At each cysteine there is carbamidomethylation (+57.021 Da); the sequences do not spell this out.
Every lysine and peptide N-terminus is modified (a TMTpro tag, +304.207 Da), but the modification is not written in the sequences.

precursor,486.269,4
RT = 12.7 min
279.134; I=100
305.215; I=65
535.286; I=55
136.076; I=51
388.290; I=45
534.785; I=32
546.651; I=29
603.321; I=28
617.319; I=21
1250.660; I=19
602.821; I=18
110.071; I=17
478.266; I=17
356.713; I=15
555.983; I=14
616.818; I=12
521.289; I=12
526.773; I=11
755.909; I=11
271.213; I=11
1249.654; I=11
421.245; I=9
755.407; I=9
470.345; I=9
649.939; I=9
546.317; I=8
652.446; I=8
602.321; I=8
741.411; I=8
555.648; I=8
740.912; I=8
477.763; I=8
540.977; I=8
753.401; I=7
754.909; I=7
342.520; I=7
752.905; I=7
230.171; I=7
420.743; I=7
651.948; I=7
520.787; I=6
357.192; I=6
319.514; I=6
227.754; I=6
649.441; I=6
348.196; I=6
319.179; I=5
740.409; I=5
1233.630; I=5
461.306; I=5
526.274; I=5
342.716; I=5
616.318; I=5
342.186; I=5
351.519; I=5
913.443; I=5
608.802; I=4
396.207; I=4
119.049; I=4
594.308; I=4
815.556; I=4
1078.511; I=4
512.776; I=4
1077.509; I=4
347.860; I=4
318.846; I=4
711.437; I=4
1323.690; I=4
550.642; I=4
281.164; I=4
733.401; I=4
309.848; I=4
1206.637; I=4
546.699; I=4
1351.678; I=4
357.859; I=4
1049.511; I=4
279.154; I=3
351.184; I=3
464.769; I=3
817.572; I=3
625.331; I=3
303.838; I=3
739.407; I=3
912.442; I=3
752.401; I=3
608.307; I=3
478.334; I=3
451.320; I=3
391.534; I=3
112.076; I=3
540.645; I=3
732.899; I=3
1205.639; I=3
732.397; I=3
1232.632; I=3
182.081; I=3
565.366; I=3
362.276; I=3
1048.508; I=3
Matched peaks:
imm H 110.07
imm Y 136.08
y1 182.08
y2 279.13
tag ion 305.22
b6+++ 318.85
b4-NH3++ 348.20
b4++ 356.71
b5++ 420.74
b6++ 477.76
b7-NH3++ 526.27
b7++ 534.79
b8++ 616.32
y3 711.44
Peptide: RGGHQNNYKPY
Confidence in the match: near certain, 99%
Mods: only the fixed ones; Formula: C74[13C]14H134N22[15N]4O23; Theoretical neutral mass: 1941.0466 Da; Intensity explained: 33%; Bonds covered: 7 of 10; Protein's organism: Homo sapiens; Measured neutral mass: 1941.047 Da; Order not fixed by the main ion series: R1-H4

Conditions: organism=Homo sapiens. Experimental condition: material: cells. Peptides were produced with trypsin as the protease. Peptides were fragmented with HCD.